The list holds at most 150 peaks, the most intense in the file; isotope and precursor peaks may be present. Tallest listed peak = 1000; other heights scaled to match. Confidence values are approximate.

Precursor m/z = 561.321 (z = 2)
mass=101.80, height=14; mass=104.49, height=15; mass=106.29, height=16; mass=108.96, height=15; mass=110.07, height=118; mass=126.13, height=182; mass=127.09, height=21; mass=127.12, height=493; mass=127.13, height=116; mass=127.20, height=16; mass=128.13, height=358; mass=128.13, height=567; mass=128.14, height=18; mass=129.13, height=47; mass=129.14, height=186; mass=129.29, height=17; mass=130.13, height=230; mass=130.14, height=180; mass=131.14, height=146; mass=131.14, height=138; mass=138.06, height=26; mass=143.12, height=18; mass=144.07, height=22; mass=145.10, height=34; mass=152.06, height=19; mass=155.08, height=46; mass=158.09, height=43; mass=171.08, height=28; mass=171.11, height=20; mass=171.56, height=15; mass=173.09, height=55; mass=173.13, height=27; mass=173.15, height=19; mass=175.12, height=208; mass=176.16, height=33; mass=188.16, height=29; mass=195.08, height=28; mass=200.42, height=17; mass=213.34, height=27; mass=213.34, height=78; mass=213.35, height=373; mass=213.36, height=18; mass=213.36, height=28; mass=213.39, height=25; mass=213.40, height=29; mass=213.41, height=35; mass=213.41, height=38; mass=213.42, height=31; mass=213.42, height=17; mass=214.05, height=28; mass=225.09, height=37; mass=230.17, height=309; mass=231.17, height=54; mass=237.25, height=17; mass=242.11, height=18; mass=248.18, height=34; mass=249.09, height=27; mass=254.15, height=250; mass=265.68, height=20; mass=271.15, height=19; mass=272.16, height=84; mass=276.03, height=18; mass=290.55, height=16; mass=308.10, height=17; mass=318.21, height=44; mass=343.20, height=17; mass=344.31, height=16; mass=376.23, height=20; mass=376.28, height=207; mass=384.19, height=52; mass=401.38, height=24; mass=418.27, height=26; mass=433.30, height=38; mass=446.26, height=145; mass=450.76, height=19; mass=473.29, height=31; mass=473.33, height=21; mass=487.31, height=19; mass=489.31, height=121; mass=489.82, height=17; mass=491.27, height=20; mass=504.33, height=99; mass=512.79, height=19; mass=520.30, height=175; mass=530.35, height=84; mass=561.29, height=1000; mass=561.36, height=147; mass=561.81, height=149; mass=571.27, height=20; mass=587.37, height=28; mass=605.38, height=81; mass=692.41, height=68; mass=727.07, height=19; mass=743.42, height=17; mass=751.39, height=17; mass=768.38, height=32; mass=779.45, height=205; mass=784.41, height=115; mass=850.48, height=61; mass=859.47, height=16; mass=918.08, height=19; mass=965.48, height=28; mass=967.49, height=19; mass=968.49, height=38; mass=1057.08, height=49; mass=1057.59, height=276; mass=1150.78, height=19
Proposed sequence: ATVASSTQK(+229.16)
Match probability: 0.99
Runners-up: none found
Molecular formula: C44[13C]4H85N12[15N]O17
Monoisotopic mass: 1120.6291 Da
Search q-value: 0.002
Protein: Septin-9 (SEPTIN9, Q9UHD8)
Protein positions: 54-62
Observed mass: 1120.627 Da
Marked peaks: 126.13 reporter ion, 127.12 reporter ion, 127.13 reporter ion, 128.13 reporter ion, 128.13 reporter ion, 128.14 reporter ion, 129.13 reporter ion, 129.14 reporter ion, 130.13 reporter ion, 130.14 reporter ion, 131.14 reporter ion, 131.14 reporter ion, 145.10 a2, 155.08 b2-H2O, 173.09 b2, 230.17 whole tag, 231.17 whole tag isotope, 254.15 b3-H2O, 272.16 b3, 343.20 b4, 376.28 y1, 487.31 y2-NH3, 504.33 y2, 587.37 y3-H2O, 605.38 y3, 692.41 y4, 779.45 y5, 850.48 y6

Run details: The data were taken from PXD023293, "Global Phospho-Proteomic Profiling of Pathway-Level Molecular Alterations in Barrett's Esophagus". Sample species: Homo sapiens. Conditions of this sample: material: esophageal biopsy; multiplexed: Barrett's esophagus, paired adjacent normal and non-Barrett's control biopsies. The sample was digested using trypsin. The peptides were measured on Q Exactive HF-X. Fragments with a clear isotope pattern were recalculated as singly charged ions.